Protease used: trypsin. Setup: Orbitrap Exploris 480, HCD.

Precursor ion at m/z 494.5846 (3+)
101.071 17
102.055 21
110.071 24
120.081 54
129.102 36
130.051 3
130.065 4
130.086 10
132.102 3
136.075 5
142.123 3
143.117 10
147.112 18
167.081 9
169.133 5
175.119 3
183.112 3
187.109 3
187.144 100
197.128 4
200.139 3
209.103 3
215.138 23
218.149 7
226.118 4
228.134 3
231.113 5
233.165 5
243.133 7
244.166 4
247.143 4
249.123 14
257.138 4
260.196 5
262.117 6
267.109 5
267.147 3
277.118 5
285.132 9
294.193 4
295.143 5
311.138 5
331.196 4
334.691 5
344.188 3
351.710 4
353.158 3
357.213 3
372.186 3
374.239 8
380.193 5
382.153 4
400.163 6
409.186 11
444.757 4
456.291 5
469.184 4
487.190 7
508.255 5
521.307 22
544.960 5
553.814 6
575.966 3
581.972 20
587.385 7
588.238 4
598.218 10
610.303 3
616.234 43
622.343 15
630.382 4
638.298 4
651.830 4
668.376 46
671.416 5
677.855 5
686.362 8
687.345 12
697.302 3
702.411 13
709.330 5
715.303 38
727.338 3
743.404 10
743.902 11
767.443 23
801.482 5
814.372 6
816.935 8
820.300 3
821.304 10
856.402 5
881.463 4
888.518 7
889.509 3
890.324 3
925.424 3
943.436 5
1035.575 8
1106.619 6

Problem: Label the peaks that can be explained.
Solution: y1 (147.11), y2 (260.20), y3 (374.24), y4 (521.31), y5 (668.38), y5²⁺ (334.69), y6 (767.44), b2 (285.13), b3 (400.16), b4 (487.19), b5 (616.23), b6 (715.30), b7 (814.37), y1-H2O (129.10), y1-NH3 (130.09), y3-NH3 (357.21), b3-H2O (382.15), b4-H2O (469.18), b8-H2O (943.44), a2 (257.14), a5 (588.24), int FFN (409.19), int VFFN (508.26), imm E (102.06), imm H (110.07), imm F (120.08)

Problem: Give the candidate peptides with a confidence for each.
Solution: HFDSEVVFFNIK 99%

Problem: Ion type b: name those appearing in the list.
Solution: b2, b3, b4, b5, b6 and b7.